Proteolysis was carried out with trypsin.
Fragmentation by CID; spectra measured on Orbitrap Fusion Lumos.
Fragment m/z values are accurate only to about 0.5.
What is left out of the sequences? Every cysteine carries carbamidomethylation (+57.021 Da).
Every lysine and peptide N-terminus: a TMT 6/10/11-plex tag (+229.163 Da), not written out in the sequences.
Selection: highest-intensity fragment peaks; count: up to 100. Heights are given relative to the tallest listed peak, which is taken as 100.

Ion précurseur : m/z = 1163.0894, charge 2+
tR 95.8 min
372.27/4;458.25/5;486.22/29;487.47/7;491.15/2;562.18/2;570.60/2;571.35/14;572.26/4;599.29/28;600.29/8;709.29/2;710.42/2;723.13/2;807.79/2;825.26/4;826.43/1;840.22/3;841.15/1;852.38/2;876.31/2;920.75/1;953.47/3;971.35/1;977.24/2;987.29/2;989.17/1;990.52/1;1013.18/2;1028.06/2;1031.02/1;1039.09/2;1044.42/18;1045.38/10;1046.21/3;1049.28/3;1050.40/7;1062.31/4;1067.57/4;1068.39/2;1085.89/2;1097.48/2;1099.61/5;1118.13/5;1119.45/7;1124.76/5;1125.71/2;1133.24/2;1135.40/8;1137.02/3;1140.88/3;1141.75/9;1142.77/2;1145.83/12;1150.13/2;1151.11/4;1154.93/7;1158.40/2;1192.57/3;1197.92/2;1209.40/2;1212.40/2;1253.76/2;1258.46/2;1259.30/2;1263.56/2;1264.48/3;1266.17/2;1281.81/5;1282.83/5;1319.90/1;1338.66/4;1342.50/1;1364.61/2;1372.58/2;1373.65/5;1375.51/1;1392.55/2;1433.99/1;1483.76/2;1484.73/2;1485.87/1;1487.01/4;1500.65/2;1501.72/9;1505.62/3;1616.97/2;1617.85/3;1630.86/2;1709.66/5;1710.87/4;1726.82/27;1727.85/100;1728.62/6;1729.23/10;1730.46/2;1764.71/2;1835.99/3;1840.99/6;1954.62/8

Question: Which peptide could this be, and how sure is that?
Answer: AANIPEQNTIGFMFACVGR
Chance of being right: 0.99
Not ruled out: none close

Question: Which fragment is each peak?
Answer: b2 (372.27), a3 (458.25), b3 (486.22), a4 (571.35), b4 (599.29), b4 M+1 (600.29), b6 (825.26), b6 M+1 (826.43), y7 (840.22), y7 M+1 (841.15), b7 (953.47), y18++ (1013.18), y9 (1044.42), y9 M+1 (1045.38), b8-NH3 (1050.40), b8 (1067.57), b8 M+1 (1068.39), y11 (1258.46), y11 M+1 (1259.30), b10-H2O (1263.56), b10-NH3 (1264.48), b10 (1281.81), b10 M+1 (1282.83), b11 (1338.66), y12 (1372.58), y13 (1500.65), y15-NH3 (1709.66), y15 (1726.82)